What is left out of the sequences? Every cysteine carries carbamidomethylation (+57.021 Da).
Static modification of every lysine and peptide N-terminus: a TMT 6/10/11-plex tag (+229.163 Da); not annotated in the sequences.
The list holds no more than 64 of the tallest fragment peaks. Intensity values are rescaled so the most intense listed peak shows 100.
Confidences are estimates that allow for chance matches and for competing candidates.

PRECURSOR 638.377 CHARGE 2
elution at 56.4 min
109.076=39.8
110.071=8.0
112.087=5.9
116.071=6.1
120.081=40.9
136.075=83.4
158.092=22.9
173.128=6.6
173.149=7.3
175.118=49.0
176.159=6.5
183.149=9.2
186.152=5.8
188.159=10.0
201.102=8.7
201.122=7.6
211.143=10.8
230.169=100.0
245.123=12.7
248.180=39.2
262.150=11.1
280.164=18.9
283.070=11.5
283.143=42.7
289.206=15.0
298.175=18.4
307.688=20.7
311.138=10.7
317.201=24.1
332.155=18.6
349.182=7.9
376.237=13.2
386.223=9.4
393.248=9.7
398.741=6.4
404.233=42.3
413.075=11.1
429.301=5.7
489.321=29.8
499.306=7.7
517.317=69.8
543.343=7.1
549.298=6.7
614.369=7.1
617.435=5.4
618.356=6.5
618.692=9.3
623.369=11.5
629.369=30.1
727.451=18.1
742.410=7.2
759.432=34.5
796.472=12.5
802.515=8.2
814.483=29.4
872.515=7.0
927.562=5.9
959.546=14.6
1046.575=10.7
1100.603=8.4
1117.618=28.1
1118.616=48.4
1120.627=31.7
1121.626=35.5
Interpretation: SSLPLSISSR (99%)
Modifications: only the fixed ones | Chemical formula: C52[13C]4H99N14[15N]O18 | Calculated mass: 1274.7397 Da | Matched intensity: 51% | Backbone bonds with an ion: 9 of 9 | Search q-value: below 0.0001 | Protein's organism: Mus musculus | Measured neutral mass: 1274.739 Da
Annotated peaks:
imm. R-17: 112.09
y1-17: 158.09
y1: 175.12
cleaved tag: 230.17
y2-17: 245.12
y2: 262.15
int(SLP-18): 280.16
a1: 289.21
int(SLP): 298.18
b1: 317.20
y3-17: 332.16
y3: 349.18
a2: 376.24
b2-18: 386.22
b2: 404.23
a3: 489.32
b3-18: 499.31
b3: 517.32
y5: 549.30
b4: 614.37
precursor-18(2+): 629.37
b5: 727.45
y7-17: 742.41
y7: 759.43
b6-18: 796.47
b6: 814.48
y8: 872.52
b7: 927.56
y9: 959.55

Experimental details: The sample under study is from Mus musculus. Enzyme used for proteolysis: trypsin. For these measurements the instrument was Q Exactive Plus and fragmentation was done by HCD.